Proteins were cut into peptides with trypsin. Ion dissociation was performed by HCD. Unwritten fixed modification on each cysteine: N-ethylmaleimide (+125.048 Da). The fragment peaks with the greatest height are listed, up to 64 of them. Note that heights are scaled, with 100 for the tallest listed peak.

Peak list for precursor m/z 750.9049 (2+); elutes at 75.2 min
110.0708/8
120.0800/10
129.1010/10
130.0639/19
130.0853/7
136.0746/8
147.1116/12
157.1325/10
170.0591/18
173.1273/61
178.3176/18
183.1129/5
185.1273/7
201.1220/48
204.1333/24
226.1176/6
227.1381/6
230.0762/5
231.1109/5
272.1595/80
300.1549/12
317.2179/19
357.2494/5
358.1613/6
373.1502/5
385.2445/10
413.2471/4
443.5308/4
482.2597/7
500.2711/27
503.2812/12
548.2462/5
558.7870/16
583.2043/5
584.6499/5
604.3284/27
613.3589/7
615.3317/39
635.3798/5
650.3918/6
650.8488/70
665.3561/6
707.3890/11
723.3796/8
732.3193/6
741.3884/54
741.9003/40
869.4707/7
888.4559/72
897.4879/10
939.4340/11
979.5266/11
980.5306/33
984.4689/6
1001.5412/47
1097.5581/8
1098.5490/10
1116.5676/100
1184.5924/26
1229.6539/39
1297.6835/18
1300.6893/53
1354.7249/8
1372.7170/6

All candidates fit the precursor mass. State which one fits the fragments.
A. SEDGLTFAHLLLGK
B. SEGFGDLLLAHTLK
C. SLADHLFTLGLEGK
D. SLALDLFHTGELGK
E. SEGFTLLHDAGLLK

D, SLALDLFHTGELGK.

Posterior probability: 99%
Annotated peaks:
  110.07 Imm-H
  120.08 Imm-F
  129.10 y1-18
  130.09 y1-17
  147.11 y1
  157.13 int LA-28
  173.13 a2
  183.11 b2-18
  185.13 int LA
  201.12 b2
  204.13 y2
  272.16 b3
  300.15 int ALD
  317.22 y3
  357.25 a4
  385.24 b4
  482.26 b5-18
  500.27 b5
  503.28 y5
  558.79 y10^2
  604.33 y6
  613.36 b6
  615.33 y11^2
  650.85 y12^2
  707.39 y13^2
  723.38 y7-18
  741.39 y7
  741.90 parent-18^2
  888.46 y8
  897.49 b8
  1001.54 y9
  1098.55 y10-18
  1116.57 y10
  1184.59 b11
  1229.65 y11
  1297.68 b12
  1300.69 y12